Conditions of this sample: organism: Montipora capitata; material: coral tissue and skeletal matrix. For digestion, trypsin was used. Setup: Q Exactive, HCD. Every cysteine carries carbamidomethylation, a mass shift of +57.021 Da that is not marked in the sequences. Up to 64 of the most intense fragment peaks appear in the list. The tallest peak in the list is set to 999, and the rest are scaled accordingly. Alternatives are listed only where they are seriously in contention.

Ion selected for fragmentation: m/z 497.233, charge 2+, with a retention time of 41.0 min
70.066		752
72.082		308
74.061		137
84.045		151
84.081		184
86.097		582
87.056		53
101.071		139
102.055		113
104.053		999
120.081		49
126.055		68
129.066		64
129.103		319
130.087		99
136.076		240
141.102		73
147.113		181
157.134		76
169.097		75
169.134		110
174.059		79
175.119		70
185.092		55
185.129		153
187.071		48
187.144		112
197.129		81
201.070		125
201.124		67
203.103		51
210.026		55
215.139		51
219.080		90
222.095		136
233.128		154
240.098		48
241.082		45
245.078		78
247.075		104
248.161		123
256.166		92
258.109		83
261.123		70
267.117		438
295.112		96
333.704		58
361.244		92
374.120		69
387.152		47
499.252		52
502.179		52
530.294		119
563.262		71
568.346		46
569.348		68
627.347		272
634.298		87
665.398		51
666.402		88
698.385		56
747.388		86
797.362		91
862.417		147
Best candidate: MDEEQLTK (confidence 0.98)
PTMs: none; Chemical formula: C40H68N10O17S; Calculated mass: 992.4485 Da
What each peak is:
74.06 → Imm-T
84.05 → Imm-E-H2O
84.08 → Imm-K-NH3
86.10 → Imm-L/I
101.07 → Imm-Q
102.06 → Imm-E
104.05 → Imm-M
129.10 → y1-H2O
130.09 → y1-NH3
147.11 → y1
219.08 → a2
247.08 → b2
248.16 → y2
361.24 → y3
374.12 → DEE internal
387.15 → EEQ internal
502.18 → DEEQ internal
747.39 → y6
862.42 → y7